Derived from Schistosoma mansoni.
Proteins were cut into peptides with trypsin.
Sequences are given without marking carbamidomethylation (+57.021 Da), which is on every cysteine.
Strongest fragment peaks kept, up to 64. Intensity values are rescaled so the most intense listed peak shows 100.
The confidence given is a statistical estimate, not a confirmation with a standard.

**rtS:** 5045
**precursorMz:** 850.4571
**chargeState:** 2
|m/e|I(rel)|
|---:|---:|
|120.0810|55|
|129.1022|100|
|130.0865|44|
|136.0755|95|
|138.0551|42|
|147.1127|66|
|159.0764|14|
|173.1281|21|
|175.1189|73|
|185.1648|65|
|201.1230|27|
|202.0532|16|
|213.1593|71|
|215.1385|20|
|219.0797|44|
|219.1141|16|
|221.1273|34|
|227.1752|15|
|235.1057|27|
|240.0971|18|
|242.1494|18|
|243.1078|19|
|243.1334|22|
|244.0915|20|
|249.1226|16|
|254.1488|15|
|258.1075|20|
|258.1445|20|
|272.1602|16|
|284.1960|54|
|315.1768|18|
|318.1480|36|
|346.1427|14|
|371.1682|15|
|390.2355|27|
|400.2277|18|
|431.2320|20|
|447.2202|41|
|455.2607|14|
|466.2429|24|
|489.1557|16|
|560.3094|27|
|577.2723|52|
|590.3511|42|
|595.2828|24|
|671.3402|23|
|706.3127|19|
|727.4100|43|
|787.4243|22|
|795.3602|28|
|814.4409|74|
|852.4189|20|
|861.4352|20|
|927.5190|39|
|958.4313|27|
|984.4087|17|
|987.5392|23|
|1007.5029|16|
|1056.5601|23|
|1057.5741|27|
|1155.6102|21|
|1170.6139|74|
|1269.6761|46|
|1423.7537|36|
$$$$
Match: LVAM[+15.9949]VNELSHSISGVK
Chance of being right: 99%
Calculated monoisotopic mass: 1698.8975 Da
Mass error: +1.3 ppm
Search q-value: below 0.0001
Protein: Putative copii-coated vesicle membrane protein P24 (G4VE02)
Residues: 127-142
Observed mass: 1698.900 Da
Residues the ladder does not order: L1-V2, S11-I12, S13-V15
Peaks accounted for: 147.1127 y1 | 390.2355 y4 | 590.3511 y6 | 727.4100 y7 | 814.4409 y8 | 927.5190 y9 | 1056.5601 y10 | 1170.6139 y11 | 1269.6761 y12 | 213.1593 b2 | 284.1960 b3 | 431.2320 b4 | 129.1022 y1-H2O | 130.0865 y1-NH3 | 455.2607 y9-H2O 2+ | 1423.7537 y14-CH4SO | 185.1648 a2 | 258.1445 ISG internal | 318.1480 VAM[+15.9949] internal